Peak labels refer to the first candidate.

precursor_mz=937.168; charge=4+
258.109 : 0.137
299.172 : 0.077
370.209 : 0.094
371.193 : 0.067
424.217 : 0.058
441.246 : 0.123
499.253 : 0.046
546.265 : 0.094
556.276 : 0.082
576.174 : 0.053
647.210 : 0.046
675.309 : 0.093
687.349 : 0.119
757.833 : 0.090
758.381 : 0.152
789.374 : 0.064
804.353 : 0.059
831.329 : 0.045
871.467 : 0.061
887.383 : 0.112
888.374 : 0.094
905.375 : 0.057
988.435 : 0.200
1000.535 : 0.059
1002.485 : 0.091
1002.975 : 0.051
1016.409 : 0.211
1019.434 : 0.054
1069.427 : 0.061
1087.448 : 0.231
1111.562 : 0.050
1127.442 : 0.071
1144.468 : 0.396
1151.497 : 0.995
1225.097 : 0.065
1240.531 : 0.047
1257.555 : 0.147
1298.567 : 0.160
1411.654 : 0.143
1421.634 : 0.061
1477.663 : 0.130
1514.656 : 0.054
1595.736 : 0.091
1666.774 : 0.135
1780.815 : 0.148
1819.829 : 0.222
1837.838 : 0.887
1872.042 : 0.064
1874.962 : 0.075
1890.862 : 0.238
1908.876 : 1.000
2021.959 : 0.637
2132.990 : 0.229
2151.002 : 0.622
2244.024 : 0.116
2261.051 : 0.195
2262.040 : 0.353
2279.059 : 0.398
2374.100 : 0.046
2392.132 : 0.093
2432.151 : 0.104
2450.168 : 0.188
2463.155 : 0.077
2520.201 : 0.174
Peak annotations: y9 = 1019.434 | b4 = 370.209 | b5 +A = 441.246 | b6 +D = 556.276 | b8 +C(cam)D = 831.329 | b10 +GQ = 1016.409 | b11 +A = 1087.448 | b12 +G = 1144.468 | b13 +L = 1257.555 | b15 +QE = 1514.656 | b5-NH3 = 424.217 | b11-H2O = 1069.427 | b12-NH3 = 1127.442 | b13-NH3 = 1240.531 | internal-ALN = 299.172 | internal-LQE = 371.193
Peptide call: AALNADC(cam)DGQAGLQELAGNATMLFYMTEEGQEGRN [90%]
Modifications: carbamidomethylation on C7 | Molecular formula: C154H241N45O58S3 | Monoisotopic mass: 3744.6454 Da | Explained intensity: 16% | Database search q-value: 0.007 | Protein match: 1,4-dihydroxy-2-naphthoyl-CoA synthase (menB, A0A7H8UEQ3) | Measured neutral mass: 3744.643 Da | Peptide ends: one end was not made by the enzyme | Order not fixed by the main ion series: A1-N4, C7-D8, G9-Q10, Q14-E15, L16-M26, T27-N35

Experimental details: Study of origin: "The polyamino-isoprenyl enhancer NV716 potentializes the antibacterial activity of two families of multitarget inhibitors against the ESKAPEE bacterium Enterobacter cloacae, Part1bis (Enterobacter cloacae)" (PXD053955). This sample is of Enterobacter cloacae origin. The sample: strain: ATCC 23355; material: cell lysate; extract: streptavidin enrichment of click-labelled proteins. Proteolytic enzyme: trypsin. Measurements were performed with Q Exactive Plus as the instrument. These are deconvoluted peaks, so an ion of higher charge, the precursor included, can appear at its 1+ m/z.